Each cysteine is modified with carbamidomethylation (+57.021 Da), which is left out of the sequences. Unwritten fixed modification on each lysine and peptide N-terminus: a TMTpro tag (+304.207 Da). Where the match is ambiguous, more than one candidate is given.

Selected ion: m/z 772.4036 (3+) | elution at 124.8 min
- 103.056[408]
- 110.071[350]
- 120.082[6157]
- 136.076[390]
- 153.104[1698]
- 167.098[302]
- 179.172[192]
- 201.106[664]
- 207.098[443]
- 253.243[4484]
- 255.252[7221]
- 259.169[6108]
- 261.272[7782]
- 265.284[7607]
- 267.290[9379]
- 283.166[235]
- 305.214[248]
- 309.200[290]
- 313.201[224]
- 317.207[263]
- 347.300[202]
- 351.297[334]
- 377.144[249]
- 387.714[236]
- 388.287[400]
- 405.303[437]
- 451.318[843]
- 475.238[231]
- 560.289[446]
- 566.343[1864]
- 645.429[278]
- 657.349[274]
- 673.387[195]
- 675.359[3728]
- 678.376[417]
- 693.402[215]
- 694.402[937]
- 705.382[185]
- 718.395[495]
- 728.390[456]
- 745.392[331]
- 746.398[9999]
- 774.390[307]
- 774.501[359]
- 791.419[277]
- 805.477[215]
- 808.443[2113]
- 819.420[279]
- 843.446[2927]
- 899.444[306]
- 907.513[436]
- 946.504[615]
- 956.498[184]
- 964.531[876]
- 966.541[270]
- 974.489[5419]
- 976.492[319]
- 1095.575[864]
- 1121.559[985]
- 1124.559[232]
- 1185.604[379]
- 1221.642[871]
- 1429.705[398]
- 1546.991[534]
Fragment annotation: {"y1 +K": 451.32, "y2 +D": 566.34, "y3 +Q": 694.40, "y4 +N": 808.44, "y5 +V": 907.51, "y6 +G": 964.53, "y7 +M": 1095.58, "b4": 675.36, "b5 +A": 746.40, "b6 +P": 843.45, "b7 +M": 974.49, "b8 +F": 1121.56, "y4-17": 791.42, "b4-18": 657.35, "b5-18": 728.39, "internal PMFV": 475.24, "immonium F": 120.08, "intact tag": 305.21}
Call: PSADAPMFVMGVNQDK
Probability correct: 0.99
Formula: C89[13C]14H165N21[15N]4O30S2; Matched intensity: 40%; Bonds covered: 12 of 15; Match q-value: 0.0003; Cleavage: one end was not made by the enzyme; Order not shown by the fragments: P1-D4

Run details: Sample: Cricetulus griseus. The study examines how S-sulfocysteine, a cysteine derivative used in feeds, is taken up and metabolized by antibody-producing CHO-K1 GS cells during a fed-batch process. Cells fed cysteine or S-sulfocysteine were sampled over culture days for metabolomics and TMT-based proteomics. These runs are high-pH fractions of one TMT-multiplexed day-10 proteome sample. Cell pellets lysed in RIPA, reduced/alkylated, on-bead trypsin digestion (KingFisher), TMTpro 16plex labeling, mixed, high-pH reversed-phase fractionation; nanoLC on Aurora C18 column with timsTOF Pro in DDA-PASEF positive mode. Sample details: run type: fraction series; strain: CHO-K1 GS; material: cells; extract: tryptic peptides, high pH reversed-phase fraction; fraction: fraction 3. Digestion: trypsin. MS used: timsTOF Pro.